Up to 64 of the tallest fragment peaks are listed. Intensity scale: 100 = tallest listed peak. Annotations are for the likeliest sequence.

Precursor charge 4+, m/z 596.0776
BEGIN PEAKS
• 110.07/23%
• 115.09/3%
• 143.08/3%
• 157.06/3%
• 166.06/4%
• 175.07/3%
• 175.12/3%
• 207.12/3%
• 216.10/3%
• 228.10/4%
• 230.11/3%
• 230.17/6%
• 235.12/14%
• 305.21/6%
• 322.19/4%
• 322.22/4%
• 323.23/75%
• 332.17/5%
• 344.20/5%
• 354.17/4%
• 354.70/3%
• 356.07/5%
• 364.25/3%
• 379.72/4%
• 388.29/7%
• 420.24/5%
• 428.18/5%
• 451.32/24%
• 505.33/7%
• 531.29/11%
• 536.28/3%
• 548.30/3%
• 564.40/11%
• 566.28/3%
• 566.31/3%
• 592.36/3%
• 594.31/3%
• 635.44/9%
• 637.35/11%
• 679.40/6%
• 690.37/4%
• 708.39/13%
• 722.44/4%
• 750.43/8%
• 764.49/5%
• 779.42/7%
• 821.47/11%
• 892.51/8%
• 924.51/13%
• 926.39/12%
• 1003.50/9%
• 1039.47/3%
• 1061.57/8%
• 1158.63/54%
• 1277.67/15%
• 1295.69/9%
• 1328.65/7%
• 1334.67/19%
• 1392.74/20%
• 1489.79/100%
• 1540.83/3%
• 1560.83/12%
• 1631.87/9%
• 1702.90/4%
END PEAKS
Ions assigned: 451.32 [y1 +K(+304.21)], 564.40 [y2 +L], 635.44 [y3 +A], 764.49 [y4 +E], 924.51 [y5 +C(+57.02)], 1061.57 [y6 +H], 531.29 [y6^2+], 1158.63 [y7 +P], 1295.69 [y8 +H], 1392.74 [y9 +P], 1489.79 [y10 +P], 1560.83 [y11 +A], 1631.87 [y12 +A], 1702.90 [y13 +A], 505.33 [b2 +(+304.21)-LS], 592.36 [b3 +S], 679.40 [b4 +S], 750.43 [b5 +A], 821.47 [b6 +A], 892.51 [b7 +A], 1277.67 [y8-18], 722.44 [a5], 115.09 [internal-AA-28], 143.08 [internal-AA], 157.06 [internal-SS-18], 175.07 [internal-SS], 207.12 [internal-PH-28], 230.11 [internal-SAA], 235.12 [internal-PH], 332.17 [internal-PPH], 566.28 [internal-PPHPH], 110.07 [immonium H], 305.21 [tag ion]
Top candidate: (+304.21)-LSSSAAAPPHPHC(+57.02)EALK(+304.21)
Probability: 99%
Precursor error: -0.2 ppm
Residues whose order the peaks leave open: L1-S2

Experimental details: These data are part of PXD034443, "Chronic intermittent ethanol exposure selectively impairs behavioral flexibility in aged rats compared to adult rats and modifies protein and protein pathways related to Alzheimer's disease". Sample organism: Rattus norvegicus. Sample details: material: hippocampus; time: young adult (8 weeks old at start); tmt mix: ethanol gavage and water gavage rats; fraction: 5. Digest: trypsin. Spectra from Q Exactive HF.